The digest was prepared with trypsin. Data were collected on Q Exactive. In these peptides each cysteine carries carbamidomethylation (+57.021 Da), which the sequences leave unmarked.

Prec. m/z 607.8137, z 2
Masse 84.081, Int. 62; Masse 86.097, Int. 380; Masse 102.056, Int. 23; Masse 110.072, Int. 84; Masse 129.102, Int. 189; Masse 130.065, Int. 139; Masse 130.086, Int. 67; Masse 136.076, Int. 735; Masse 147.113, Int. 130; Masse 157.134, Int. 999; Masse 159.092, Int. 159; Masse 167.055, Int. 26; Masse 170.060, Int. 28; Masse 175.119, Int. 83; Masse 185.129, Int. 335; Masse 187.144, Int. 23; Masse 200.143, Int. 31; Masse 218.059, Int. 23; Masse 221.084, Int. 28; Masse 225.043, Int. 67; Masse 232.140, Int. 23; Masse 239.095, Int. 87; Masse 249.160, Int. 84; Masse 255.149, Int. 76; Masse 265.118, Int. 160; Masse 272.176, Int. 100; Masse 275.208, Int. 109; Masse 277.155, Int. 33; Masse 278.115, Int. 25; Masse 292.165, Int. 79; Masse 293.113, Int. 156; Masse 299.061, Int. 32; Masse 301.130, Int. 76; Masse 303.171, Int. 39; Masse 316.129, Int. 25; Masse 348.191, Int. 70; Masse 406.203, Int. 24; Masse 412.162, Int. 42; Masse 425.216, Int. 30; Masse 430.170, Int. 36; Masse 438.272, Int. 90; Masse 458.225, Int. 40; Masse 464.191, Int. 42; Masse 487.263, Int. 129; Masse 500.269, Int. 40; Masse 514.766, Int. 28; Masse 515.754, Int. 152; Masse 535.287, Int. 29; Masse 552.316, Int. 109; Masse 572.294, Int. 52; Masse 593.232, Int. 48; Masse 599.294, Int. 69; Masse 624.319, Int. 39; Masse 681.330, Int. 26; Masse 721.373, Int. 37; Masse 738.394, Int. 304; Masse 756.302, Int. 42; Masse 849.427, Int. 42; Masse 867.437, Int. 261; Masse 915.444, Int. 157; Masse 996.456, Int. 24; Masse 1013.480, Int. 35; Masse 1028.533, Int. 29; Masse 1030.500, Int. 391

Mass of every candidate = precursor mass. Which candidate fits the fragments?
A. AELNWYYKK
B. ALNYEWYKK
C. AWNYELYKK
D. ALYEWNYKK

D, that is, ALYEWNYKK. b and y ions matched to peaks: 4 for A, 7 for B, 4 for C and 11 for D.

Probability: 99%
Fragment assignments: y1 at 147.113, y2 at 275.208, y3 at 438.272, y4 at 552.316, y5 at 738.394, y6 at 867.437, y7 at 1030.500, y7++ at 515.754, y8++ at 572.294, b2 at 185.129, b3 at 348.191, y1-H2O at 129.102, y1-NH3 at 130.086, y4-NH3 at 535.287, y5-NH3 at 721.373, y6-H2O at 849.427, y6-H2O++ at 425.216, y7-NH3 at 1013.480, a2 at 157.134, LY-CO internal at 249.160, YE-CO internal at 265.118, LY internal at 277.155, NY internal at 278.115, YK internal at 292.165, YE internal at 293.113, WN internal at 301.130, EW internal at 316.129, EWN-H2O internal at 412.162, EWN internal at 430.170, WNY internal at 464.191, YEWN internal at 593.232, Imm-K-NH3 at 84.081, Imm-L/I at 86.097, Imm-E at 102.056, Imm-Y at 136.076, Imm-W at 159.092